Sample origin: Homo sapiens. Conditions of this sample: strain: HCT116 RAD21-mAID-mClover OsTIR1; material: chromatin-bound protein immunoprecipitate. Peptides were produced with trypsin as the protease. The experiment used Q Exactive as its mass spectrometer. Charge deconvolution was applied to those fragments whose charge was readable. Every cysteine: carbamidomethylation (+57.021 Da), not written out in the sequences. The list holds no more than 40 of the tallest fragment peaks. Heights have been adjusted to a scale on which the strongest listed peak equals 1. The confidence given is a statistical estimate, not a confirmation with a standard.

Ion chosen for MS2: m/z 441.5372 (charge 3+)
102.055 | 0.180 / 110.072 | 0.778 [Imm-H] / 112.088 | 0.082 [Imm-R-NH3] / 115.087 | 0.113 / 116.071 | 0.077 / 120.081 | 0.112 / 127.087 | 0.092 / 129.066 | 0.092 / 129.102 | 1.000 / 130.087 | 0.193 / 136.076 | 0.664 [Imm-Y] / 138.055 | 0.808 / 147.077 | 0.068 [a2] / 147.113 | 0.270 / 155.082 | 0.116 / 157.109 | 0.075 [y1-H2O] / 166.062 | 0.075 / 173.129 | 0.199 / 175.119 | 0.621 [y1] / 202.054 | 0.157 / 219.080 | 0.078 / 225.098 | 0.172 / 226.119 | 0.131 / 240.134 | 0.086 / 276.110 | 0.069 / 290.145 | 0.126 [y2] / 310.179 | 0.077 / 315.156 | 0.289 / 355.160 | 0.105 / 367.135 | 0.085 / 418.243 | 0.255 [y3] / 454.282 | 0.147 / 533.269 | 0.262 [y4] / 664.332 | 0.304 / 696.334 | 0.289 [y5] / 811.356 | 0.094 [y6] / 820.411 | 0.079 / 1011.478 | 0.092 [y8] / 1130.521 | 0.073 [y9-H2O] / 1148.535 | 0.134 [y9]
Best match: SSHSLDYDKDR (near certain)
Modified residues: none
Formula: C54H83N17O22
Monoisotopic mass: 1321.5899 Da
Bonds covered: 8 of 10
Protein match: Protein TASOR (TASOR, Q9UK61)
Position in protein: 670-680
Taxon: Homo sapiens
Observed mass: 1321.590 Da